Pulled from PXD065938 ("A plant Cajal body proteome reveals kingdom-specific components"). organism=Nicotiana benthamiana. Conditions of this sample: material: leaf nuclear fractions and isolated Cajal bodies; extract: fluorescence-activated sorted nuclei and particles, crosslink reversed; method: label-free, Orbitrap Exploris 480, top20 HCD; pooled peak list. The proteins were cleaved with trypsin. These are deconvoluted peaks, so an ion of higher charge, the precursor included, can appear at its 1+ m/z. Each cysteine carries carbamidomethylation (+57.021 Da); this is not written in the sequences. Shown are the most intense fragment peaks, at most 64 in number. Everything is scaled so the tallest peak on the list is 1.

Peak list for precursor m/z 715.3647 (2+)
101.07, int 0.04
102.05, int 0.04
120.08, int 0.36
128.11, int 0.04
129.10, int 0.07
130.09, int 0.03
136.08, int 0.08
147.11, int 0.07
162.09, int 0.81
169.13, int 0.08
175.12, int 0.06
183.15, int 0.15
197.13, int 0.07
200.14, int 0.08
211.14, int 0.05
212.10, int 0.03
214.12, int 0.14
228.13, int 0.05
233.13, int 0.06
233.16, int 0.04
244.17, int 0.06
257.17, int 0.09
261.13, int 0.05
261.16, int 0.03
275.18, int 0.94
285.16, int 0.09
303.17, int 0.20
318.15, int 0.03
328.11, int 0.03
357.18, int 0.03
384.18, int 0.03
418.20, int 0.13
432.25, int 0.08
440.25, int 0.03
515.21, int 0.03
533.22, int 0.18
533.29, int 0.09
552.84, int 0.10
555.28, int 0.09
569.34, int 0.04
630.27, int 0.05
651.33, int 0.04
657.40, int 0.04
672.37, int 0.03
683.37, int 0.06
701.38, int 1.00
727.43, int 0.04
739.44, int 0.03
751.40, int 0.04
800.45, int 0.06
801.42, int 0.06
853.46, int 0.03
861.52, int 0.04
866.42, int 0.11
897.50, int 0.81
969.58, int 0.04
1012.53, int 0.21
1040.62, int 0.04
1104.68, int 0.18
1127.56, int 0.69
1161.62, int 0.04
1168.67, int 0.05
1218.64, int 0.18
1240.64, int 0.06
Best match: (+42.01)-FIDDPVPATGLDK (fairly high)
Mods: acetylation on the N-terminus; Formula: C65H100N14O22; Theoretical neutral mass: 1428.7137 Da; Matched intensity: 73%; Bond coverage: 9 of 12; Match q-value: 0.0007; Observed mass: 1428.715 Da
Labelled peaks: y7 at 701.38; a2 at 275.18; a1 at 162.09; y9 at 897.50; y11 at 1127.56; Imm-F at 120.08; y10 at 1012.53; b2 at 303.17; b4 at 533.22; b3 at 418.20; y11-H2O(2+) at 555.28; y5 at 533.29; b2-H2O at 285.16; PV-CO internal at 169.13; y4 at 432.25; y1 at 147.11; y1-H2O at 129.10; PV internal at 197.13; y8 at 800.45; y12 at 1240.64; y7-H2O at 683.37; b5 at 630.27; y9-H2O(2+) at 440.25; b4-H2O at 515.21; y1-NH3 at 130.09; DDP internal at 328.11